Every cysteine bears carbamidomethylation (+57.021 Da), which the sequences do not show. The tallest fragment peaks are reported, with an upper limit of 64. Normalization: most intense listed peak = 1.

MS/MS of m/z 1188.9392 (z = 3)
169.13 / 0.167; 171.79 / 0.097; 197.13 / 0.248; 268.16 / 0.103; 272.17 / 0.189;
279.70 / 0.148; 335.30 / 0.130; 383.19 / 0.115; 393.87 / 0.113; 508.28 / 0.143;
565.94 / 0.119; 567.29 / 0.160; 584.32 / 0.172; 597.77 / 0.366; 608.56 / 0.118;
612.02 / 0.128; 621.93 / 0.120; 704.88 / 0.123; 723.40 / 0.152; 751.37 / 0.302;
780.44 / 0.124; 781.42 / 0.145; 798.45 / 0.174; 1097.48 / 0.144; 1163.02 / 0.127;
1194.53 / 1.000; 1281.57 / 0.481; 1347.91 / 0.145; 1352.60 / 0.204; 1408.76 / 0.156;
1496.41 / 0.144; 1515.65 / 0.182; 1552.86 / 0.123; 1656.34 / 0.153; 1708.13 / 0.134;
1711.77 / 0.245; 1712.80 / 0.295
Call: WGNLLTLPVADGGLLYVAPVYASPGSSDAASSYPR
Confidence in the match: 0.90
Mods: none
Molecular formula: C163H246N40O50
Calculated monoisotopic mass: 3563.7936 Da
Error: +0.6 ppm
Matched intensity: 63%
Bonds covered: 10 of 34
Protein match: UPF0182 protein MSMEG_1959/MSMEI_1915 (MSMEG_1959, A0QTT7)
Organism: Mycolicibacterium smegmatis
Measured neutral mass: 3563.796 Da
Order not shown by the fragments: W1-L5, T6-L7, P8-A18, P19-V20, G25-D28, A29-Y33, P34-R35
Assignments: int. PV-CO 169.13, int. PV 197.13, int. PVA 268.16, y2 272.17, int. PVAD 383.19, b5-NH3 567.29, b5 584.32, y12²⁺ 597.77, y7 751.37, b7-H2O 780.44, b7-NH3 781.42, b7 798.45, y11 1097.48, y12 1194.53, y13 1281.57, y14 1352.60, y15 1515.65, y17 1711.77

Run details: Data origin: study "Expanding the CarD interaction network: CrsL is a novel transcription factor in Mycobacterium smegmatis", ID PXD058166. The sample was obtained from Mycolicibacterium smegmatis. Recorded for this sample: material: cells; genotype: ApeB-FLAG; treatment: anhydrotetracycline induction; dose: 10 ng/mL anhydrotetracycline; time: stationary phase (24 h); medium: Middlebrook 7H9 with 0.2% glycerol and 0.05% Tween 80; extract: anti-FLAG immunoprecipitation eluate. Cleavage enzyme: trypsin. Fragment spectra were generated by HCD and measured on Orbitrap Fusion Lumos.